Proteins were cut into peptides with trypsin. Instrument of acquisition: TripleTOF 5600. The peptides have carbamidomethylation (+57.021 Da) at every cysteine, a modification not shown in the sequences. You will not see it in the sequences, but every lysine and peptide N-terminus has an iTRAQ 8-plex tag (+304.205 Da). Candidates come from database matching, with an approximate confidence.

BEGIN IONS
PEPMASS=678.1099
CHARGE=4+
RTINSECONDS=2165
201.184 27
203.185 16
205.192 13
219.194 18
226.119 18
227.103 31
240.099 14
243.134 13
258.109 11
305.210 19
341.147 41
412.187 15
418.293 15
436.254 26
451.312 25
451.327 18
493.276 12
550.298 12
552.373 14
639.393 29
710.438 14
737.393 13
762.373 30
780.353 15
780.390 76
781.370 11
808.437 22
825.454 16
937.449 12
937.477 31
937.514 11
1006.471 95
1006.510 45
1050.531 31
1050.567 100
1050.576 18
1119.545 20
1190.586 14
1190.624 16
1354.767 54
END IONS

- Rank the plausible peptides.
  {"MGGETPELALEQVPQDASTK": "99%"}

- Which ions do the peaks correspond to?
  226.119 = int PQ | 227.103 = int PE | 240.099 = int EQ-H2O | 243.134 = int EL | 258.109 = int EQ | 341.147 = int PQD | 436.254 = b1 | 451.312 = y1 | 493.276 = b2 | 550.298 = b3 | 552.373 = y2 | 639.393 = y3 | 710.438 = y4 | 762.373 = b5-H2O | 780.390 = b5 | 808.437 = y5-NH3 | 825.454 = y5 | 1006.471 = b7 | 1050.576 = y7 | 1119.545 = b8 | 1190.586 = b9

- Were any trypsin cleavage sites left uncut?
  None.